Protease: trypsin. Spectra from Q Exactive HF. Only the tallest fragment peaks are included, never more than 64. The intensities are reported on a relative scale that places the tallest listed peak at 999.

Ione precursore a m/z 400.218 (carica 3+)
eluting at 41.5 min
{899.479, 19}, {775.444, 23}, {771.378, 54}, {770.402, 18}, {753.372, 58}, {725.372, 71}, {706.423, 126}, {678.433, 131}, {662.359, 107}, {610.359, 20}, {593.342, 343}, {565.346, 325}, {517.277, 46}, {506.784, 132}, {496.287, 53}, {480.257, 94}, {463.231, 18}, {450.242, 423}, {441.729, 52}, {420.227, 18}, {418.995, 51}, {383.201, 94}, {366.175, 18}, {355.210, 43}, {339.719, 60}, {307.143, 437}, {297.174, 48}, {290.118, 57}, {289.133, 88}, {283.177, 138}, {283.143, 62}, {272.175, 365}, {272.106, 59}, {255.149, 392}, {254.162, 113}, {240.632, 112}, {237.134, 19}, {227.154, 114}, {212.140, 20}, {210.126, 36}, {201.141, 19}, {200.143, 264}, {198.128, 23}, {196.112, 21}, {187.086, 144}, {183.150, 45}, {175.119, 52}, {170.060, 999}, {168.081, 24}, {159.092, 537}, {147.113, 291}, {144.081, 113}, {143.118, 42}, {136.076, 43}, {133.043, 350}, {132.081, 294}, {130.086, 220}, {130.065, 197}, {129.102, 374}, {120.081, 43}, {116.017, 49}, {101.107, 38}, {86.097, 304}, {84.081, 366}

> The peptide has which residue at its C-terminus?
K = lysine.

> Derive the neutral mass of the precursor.
It is 1197.632 Da, since (m/z − 1.00728) × 3 gives that value.

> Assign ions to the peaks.
immonium K-NH3 = 84.081, immonium L/I = 86.097, immonium K = 101.107, y1-H2O = 129.102, y1-NH3 = 130.086, immonium C(cam) = 133.043, y1 = 147.113, immonium W = 159.092, a2 = 272.175, y2-H2O = 289.133, y2-NH3 = 290.118, y2 = 307.143, internal PRE = 383.201, y3 = 420.227, y7-NH3^2 = 441.729, y7^2 = 450.242, internal PREP = 480.257, internal LPRE = 496.287, y8^2 = 506.784, y4 = 517.277, internal PREPI = 593.342, internal PREPIC(cam) = 753.372, y7 = 899.479

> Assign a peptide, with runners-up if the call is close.
WLPREPIC(cam)K
Chance of being right: 99%

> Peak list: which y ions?
y1, y2, y3, y4, y7 and y8.

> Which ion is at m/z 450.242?
You are looking at y7^2 at m/z 450.242, which corresponds to the last 7 residues (PREPICK), charge 2+.

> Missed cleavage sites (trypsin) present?
Yes, 1; the enzyme did not cut after R4.